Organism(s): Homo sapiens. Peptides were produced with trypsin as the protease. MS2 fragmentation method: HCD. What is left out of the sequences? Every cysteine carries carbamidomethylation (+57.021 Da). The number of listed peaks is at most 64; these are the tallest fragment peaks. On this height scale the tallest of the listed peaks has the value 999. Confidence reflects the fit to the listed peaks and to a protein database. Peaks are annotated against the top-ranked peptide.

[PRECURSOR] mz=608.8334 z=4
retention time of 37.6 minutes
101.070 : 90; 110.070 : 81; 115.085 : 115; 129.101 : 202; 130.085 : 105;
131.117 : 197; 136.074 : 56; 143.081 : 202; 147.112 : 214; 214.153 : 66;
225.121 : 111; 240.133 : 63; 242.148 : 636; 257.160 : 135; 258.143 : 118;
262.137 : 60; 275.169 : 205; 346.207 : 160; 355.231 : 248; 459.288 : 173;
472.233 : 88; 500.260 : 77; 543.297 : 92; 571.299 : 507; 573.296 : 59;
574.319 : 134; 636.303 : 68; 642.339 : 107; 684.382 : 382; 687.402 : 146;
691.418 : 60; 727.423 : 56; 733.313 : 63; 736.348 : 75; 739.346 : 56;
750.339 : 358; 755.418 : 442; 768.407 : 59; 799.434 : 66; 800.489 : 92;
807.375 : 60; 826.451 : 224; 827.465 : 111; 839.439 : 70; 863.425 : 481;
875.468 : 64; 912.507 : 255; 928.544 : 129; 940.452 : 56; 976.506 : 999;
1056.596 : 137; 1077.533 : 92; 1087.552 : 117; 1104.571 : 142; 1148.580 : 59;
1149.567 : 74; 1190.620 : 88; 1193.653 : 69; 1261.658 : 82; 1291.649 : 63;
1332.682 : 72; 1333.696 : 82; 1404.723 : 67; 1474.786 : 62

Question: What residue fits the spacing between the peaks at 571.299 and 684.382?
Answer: The gap amounts to 113.083; the matching residue is leucine or isoleucine (L/I) at residue mass 113.084.

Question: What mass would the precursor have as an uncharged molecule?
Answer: First m/z − 1.00728, then × 4: 2431.304 Da.

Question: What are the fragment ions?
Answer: {"y1+": 147.112, "y2+": 275.169, "y3+": 346.207, "y4+": 459.288, "y5+": 574.319, "y6+": 687.402, "y7+": 800.489, "y8+": 928.544, "y9+": 1056.596, "y10+": 1193.653, "y14++": 768.407, "y16++": 839.439, "b4+": 472.233, "b5+": 571.299, "b6+": 684.382, "b7+": 755.418, "b8+": 826.451, "y1-H2O+": 129.101, "y1-NH3+": 130.085, "y2-H2O+": 257.160, "y2-NH3+": 258.143, "y12-NH3+": 1404.723, "b7-CH4SO+": 691.418, "a7+": 727.423, "internal-QLL": 355.231, "internal-PRM[+15.9949]V": 500.260, "immonium Q": 101.070, "immonium H": 110.070}

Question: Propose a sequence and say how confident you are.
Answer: APRM[+15.9949]VLAAAGGVEHQQLLDLAQK (very strong)